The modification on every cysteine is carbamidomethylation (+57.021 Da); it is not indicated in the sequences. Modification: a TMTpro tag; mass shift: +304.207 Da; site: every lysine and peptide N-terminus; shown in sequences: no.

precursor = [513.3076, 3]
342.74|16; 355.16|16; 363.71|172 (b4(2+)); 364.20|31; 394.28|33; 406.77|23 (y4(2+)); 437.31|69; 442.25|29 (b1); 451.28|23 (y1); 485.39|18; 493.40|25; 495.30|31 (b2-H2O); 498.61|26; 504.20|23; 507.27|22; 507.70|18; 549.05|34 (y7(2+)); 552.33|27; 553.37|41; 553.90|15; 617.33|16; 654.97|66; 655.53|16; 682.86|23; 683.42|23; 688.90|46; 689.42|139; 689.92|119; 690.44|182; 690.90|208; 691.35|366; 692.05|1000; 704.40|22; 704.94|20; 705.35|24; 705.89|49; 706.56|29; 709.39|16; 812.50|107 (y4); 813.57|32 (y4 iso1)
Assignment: HAGRPYTK
Certainty: good
Runners-up: none
Elemental formula: C57[13C]14H114N16[15N]4O17
Precursor error: -0.8 ppm
Bonds covered: 3 of 7
Taxon: Streptomyces formicae
Order not fixed by the main ion series: A2-R4, P5-T7

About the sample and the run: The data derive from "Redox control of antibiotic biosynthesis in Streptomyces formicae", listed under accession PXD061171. The origin of the sample is Streptomyces formicae. Experimental condition: material: whole-cell biomass; medium: SFM agar; time: 5 days growth. The peptides result from digestion with trypsin. Recorded with CID fragmentation (instrument: Orbitrap Eclipse). Fragment m/z values are accurate only to about 0.5.